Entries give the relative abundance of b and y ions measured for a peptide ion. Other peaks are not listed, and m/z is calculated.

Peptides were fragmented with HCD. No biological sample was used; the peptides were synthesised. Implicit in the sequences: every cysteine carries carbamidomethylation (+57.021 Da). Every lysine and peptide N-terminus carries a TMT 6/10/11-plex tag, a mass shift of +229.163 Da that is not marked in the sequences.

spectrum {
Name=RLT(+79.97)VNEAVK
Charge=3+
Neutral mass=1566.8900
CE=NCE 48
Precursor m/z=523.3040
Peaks
376.28 | 1000 = y1 / 193.64 | 880 = b1++ / 475.34 | 390 = y2 / 546.38 | 220 = y3 / 386.27 | 190 = b1 / 250.18 | 100 = b2++ /
675.42 | 50 = y4 / 499.36 | 40 = b2 / 789.47 | 40 = y5 / 340.69 | 20 = b3++ / 447.24 | 20 = b5++ / 888.54 | 20 = y6 /
511.77 | 10 = b6++
}

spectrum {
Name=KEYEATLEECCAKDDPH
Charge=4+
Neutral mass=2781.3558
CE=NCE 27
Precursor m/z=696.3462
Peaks
844.09 | 1000 = b15+++ / 253.13 | 560 = y2 / 156.08 | 140 = y1 / 711.90 | 110 = b8++ / 590.83 | 80 = b6++ / 647.38 | 80 = b7++ /
776.42 | 80 = b9++ / 805.74 | 50 = b14+++ / 876.44 | 50 = b16+++ / 504.79 | 40 = b4++ / 540.31 | 30 = b5++ / 767.40 | 30 = b13+++ /
358.74 | 20 = b2++ / 440.27 | 20 = b3++ / 856.43 | 20 = b10++ / 368.16 | 10 = y3
}

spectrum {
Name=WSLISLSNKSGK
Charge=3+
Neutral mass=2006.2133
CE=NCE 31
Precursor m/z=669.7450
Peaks
796.49 | 1000 = y11++ / 639.89 | 550 = y8++ / 696.43 | 470 = y9++ / 729.45 | 340 = b4 / 416.25 | 330 = b1 / 616.37 | 330 = b3 /
744.45 | 280 = b9++ / 752.98 | 260 = y10++ / 520.33 | 250 = y3 / 539.83 | 250 = y6++ / 376.28 | 240 = y1 / 816.48 | 230 = b5 /
496.32 | 200 = y5++ / 503.28 | 170 = b2 / 596.38 | 170 = y7++ / 433.30 | 120 = y2 / 439.30 | 120 = y4++ / 787.97 | 110 = b10++ /
1078.66 | 90 = y6 / 1016.60 | 70 = b7 / 1278.78 | 70 = y8 / 929.57 | 60 = b6 / 991.63 | 50 = y5 / 1130.64 | 40 = b8 /
1191.75 | 40 = y7
}

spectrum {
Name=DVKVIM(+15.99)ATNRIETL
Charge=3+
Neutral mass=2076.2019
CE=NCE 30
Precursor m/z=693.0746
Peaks
507.34 | 1000 = b5++ / 450.80 | 667 = b4++ / 345.20 | 333 = b1 / 401.27 | 333 = b3++
}

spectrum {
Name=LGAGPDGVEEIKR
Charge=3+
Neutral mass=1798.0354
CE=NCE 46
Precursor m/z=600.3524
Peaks
528.33 | 1000 = b4 / 175.12 | 770 = y1 / 530.32 | 630 = y7++ / 471.31 | 610 = b3 / 740.41 | 580 = b6 / 400.28 | 520 = b2 /
797.44 | 510 = b7 / 343.25 | 420 = b1 / 1059.64 | 210 = y7 / 387.76 | 180 = y4++ / 728.90 | 130 = y12++ / 323.23 | 110 = y3++ /
664.87 | 110 = y10++ / 1154.59 | 110 = b10 / 896.50 | 100 = b8 / 645.46 | 90 = y3 / 774.50 | 90 = y4 / 1174.66 | 90 = y8 /
636.36 | 80 = y9++ / 1025.55 | 80 = b9 / 1328.74 | 80 = y10 / 532.38 | 70 = y2 / 1271.72 | 60 = y9 / 452.28 | 40 = y5++ /
700.39 | 40 = y11++ / 1456.80 | 40 = y12 / 812.97 | 30 = b12++ / 1399.77 | 30 = y11 / 266.69 | 20 = y2++ / 501.81 | 20 = y6++ /
587.84 | 20 = y8++ / 625.39 | 20 = b5 / 1267.67 | 20 = b11
}